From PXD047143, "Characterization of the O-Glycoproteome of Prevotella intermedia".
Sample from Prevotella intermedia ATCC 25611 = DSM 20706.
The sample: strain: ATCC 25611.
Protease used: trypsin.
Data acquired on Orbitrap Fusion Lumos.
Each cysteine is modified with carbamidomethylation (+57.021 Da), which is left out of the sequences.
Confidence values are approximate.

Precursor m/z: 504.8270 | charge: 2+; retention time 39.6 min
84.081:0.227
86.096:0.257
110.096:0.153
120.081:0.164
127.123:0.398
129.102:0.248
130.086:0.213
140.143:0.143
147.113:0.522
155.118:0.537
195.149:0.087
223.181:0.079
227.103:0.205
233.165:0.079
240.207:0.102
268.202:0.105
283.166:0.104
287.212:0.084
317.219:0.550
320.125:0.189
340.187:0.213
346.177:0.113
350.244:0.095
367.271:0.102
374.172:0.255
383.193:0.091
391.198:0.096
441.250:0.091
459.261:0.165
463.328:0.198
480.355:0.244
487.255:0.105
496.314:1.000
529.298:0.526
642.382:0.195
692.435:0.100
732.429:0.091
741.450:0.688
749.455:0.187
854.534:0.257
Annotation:
- y1, 147.113
- y3, 317.219
- y5, 529.298
- y6, 642.382
- y7, 741.450
- y8, 854.534
- b1, 155.118
- b2, 268.202
- b3, 367.271
- b4, 480.355
- b6, 692.435
- b7, 749.455
- y1-H2O, 129.102
- y1-NH3, 130.086
- b3-NH3, 350.244
- b4-NH3, 463.328
- b7-NH3, 732.429
- a1, 127.123
- a2, 240.207
- parent-NH3(2+), 496.314
- LPDG internal, 383.193
- Imm-K-NH3, 84.081
- Imm-L/I, 86.096
Proposed sequence: [+26.0157]-KIVLPDGLK
How sure: 0.90
Calculated monoisotopic mass: 1007.6379 Da
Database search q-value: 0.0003
Precursor neutral mass: 1007.639 Da
Residues whose order the peaks leave open: P5-D6